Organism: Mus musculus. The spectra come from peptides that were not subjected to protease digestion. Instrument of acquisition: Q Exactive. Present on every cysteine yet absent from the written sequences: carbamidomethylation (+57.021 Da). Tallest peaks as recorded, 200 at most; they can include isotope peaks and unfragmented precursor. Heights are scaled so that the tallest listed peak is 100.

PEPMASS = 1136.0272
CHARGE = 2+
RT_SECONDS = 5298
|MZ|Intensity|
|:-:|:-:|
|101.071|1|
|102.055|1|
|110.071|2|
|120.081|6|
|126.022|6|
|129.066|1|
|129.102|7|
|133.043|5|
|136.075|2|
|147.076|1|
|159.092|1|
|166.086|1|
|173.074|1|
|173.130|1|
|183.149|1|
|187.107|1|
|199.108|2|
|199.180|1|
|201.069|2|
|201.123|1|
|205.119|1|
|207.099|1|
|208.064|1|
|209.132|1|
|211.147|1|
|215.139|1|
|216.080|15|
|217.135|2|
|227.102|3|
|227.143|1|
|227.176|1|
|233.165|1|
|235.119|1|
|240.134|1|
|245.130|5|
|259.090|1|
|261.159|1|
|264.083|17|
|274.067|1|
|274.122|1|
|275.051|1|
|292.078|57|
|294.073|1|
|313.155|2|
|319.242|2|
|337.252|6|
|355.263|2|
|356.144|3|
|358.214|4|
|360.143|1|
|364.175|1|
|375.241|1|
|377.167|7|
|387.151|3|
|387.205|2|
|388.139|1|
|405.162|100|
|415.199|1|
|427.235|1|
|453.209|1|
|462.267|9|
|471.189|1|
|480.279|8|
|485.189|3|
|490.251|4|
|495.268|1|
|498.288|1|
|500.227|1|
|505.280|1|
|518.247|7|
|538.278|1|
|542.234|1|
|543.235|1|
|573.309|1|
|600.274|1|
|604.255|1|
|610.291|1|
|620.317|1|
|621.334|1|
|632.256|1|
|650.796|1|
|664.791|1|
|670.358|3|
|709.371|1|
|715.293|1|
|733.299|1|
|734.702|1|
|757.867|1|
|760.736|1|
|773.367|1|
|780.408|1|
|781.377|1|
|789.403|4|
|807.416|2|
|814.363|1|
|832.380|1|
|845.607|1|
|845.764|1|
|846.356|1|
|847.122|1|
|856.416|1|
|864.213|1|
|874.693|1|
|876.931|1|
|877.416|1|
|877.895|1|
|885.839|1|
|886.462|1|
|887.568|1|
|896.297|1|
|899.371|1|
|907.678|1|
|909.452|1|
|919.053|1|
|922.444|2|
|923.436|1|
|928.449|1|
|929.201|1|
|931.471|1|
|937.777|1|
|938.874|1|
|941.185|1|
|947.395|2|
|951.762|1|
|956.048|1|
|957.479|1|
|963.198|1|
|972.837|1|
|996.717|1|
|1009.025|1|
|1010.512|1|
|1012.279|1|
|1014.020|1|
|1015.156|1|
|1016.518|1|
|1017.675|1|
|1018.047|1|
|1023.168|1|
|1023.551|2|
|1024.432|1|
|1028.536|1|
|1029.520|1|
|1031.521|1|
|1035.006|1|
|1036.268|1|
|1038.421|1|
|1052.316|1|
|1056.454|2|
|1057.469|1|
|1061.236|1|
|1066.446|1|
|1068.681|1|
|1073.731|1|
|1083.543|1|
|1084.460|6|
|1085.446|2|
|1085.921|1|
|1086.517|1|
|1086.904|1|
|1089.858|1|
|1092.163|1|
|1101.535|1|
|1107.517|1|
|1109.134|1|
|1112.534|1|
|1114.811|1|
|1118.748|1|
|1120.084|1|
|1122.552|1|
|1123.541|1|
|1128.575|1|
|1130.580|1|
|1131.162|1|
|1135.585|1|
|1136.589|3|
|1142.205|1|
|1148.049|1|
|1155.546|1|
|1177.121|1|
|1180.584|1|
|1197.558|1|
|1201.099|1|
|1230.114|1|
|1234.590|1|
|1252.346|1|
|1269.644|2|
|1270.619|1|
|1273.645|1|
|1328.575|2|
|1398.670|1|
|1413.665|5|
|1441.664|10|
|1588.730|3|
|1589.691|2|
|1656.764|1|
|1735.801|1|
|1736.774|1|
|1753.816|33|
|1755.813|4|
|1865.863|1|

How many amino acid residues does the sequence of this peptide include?
The peptide has 18 residues.

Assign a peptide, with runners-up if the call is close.
CMLLPEEEFTVDHPFIFF
Confidence: secure, 99%
Also possible: none

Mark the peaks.
102.055 immonium E
110.071 immonium H
120.081 immonium F
133.043 a1
166.086 y1
173.130 internal TV-CO
199.108 internal PE-CO
199.180 internal LL-CO
201.123 internal TV
217.135 internal ML-CO
227.102 internal PE
227.176 internal LL
233.165 internal FI-CO
235.119 internal HP
245.130 internal ML
259.090 internal EE
261.159 internal FI
264.083 a2
274.067 b2-H2O
292.078 b2
313.155 y2
356.144 internal PEE
358.214 internal MLL
377.167 a3
387.151 b3-H2O
405.162 b3
453.209 internal TVDH
485.189 internal PEEE
490.251 a4
495.268 internal HPFI
505.280 internal PFIF
518.247 b4
573.309 y4
632.256 internal PEEEF
670.358 y5
733.299 internal PEEEFT
807.416 y6
877.416 y14^2
922.444 y7
1122.552 y9
1398.670 y11
1656.764 y13
1735.801 y14-H2O
1753.816 y14

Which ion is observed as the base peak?
The identity of the m/z 405.162 peak is b3: the first 3 residues (CML), charge 1+.

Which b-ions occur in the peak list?
b2, b3 and b4.

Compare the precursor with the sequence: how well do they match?
With a calculated m/z of 1136.0287, the error comes to -1.3 ppm.

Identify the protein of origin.
Leukocyte elastase inhibitor A (Serpinb1a, Q9D154), residues 344 to 361.